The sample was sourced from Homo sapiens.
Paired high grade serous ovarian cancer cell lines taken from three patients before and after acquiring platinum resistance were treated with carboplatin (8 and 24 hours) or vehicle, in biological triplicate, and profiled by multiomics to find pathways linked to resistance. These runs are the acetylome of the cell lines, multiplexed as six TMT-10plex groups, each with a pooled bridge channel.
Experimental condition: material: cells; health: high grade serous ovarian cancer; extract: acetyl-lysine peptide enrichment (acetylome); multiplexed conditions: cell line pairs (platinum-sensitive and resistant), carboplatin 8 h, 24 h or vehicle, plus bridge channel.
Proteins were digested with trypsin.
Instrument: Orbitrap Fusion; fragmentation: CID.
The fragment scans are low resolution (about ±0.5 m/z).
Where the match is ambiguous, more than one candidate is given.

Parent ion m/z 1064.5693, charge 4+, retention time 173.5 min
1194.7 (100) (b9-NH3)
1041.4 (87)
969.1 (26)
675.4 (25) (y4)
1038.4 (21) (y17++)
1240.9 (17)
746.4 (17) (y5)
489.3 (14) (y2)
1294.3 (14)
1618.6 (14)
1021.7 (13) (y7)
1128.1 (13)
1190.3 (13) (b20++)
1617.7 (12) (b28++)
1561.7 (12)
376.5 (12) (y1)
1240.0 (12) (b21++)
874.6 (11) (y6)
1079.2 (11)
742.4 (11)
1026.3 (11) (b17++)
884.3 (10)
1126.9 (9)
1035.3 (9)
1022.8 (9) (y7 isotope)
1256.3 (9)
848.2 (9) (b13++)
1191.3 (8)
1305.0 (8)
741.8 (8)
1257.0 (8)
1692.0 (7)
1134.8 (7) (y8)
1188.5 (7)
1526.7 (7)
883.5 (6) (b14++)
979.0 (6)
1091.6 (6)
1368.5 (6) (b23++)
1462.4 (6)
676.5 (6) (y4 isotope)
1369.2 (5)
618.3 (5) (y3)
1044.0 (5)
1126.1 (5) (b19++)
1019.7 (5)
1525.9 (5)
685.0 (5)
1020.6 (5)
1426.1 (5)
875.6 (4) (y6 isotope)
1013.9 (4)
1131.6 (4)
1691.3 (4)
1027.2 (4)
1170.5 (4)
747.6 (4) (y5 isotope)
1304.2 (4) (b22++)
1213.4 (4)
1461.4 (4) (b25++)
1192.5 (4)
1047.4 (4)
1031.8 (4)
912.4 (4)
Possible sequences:
1) [TMT6plex]-MLVVLLQANRDPDAGIDEAQVEQDAQALFQAGELK[TMT6plex] with an M+1 precursor | 45%
2) [TMT6plex]-MLVVLLQ[Deamidated]ANRDPDAGIDEAQVEQDAQALFQAGELK[TMT6plex] | 15%
3) [TMT6plex]-MLVVLLQAN[Deamidated]RDPDAGIDEAQVEQDAQALFQAGELK[TMT6plex] | 10%
4) [TMT6plex]-MLVVLLQANRDPDAGIDEAQVEQ[Deamidated]DAQALFQAGELK[TMT6plex] | 5%
Observed mass: 4254.248 Da (M+1 peak)